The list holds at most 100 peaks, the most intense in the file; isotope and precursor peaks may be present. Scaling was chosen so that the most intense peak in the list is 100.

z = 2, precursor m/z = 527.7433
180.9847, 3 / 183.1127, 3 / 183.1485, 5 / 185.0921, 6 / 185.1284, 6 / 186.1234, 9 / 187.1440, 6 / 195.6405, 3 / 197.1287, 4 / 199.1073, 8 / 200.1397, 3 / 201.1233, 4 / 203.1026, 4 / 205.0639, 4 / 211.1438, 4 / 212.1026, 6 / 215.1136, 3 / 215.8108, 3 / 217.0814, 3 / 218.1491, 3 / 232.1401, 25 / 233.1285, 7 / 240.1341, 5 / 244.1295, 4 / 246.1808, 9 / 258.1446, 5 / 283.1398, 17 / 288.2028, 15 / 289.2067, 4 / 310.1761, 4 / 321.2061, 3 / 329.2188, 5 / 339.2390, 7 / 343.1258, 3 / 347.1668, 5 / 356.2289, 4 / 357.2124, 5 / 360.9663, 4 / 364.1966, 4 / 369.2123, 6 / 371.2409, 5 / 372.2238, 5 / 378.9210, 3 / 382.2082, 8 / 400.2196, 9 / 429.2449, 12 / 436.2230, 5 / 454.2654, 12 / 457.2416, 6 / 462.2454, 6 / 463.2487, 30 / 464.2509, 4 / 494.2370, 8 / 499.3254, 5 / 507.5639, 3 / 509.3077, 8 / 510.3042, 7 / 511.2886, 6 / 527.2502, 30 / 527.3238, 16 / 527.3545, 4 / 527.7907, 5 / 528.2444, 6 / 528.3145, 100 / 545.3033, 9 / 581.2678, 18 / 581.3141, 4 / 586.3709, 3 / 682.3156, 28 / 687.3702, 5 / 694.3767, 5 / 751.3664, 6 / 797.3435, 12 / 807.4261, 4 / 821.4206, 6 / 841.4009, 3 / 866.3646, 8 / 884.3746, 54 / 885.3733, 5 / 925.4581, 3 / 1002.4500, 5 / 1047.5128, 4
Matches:
  GLSDTSFDGR (secure)
Modified residues: none
Molecular formula: C43H67N13O18
Theoretical neutral mass: 1053.4727 Da
Precursor mass error: -0.6 ppm
Bond coverage: 7 of 9
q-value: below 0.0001
Protein: Large ribosomal subunit protein uL5 (rplE, Q8KAI4)
Protein positions: 117-126
Neutral mass: 1053.472 Da
Residues whose order the peaks leave open: G1-L2, G9-R10
Labelled peaks:
mz,ion
215.11,y2-NH3
232.14,y2
240.13,b3-H2O
258.14,b3
347.17,y3
494.24,y4
581.27,y5
682.32,y6
797.34,y7
866.36,y8-H2O
884.37,y8
885.37,y8 13C

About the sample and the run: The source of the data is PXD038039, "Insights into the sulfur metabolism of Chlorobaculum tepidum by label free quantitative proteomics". Taxonomy: Chlorobaculum tepidum TLS. The sample: material: whole cell lysate; time: 40 hours post incubation. The proteins had been digested by trypsin. Fragmentation technique: HCD.